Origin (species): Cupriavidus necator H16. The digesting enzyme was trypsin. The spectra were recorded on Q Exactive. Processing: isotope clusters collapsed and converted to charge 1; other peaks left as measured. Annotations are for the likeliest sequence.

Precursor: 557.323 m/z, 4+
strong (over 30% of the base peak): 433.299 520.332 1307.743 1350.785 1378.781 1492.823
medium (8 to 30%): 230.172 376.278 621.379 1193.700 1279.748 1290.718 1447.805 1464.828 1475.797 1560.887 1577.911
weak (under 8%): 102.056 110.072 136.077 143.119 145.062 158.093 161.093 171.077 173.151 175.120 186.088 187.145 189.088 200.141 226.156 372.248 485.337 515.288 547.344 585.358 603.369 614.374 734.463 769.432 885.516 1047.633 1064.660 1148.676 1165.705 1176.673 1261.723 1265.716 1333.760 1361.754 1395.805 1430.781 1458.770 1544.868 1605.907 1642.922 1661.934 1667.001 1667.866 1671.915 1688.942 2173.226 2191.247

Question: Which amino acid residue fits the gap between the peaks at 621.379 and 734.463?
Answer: Taking the difference yields 113.084, in agreement with leucine or isoleucine (L/I), residue mass 113.084.

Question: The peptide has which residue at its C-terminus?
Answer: Lysine, written K.

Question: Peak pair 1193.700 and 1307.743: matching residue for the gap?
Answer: It works out to 114.043, which fits asparagine (N) (residue mass 114.043).

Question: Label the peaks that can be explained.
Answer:
mz,ion
102.06,Imm-E
145.06,internal-SG
158.09,internal-NA-CO
161.09,internal-TS-CO
171.08,internal-TS-H2O
186.09,internal-NA
189.09,internal-TS
230.17,cleaved tag
376.28,y1
433.30,y2
485.34,b2
520.33,y3
603.37,y4-H2O
621.38,y4
734.46,y5
1047.63,b8-NH3
1064.66,b8
1165.71,a9
1176.67,b9-NH3
1193.70,b9
1279.75,a10
1290.72,b10-NH3
1307.74,b10
1350.79,a11
1361.75,b11-NH3
1378.78,b11
1464.83,a12
1475.80,b12-NH3
1492.82,b12
1577.91,a13
1605.91,b13
1688.94,b14-H2O

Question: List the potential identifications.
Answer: (+229.16)-VRPRPAGTENANLTSGK(+229.16)
How sure: confident, 99%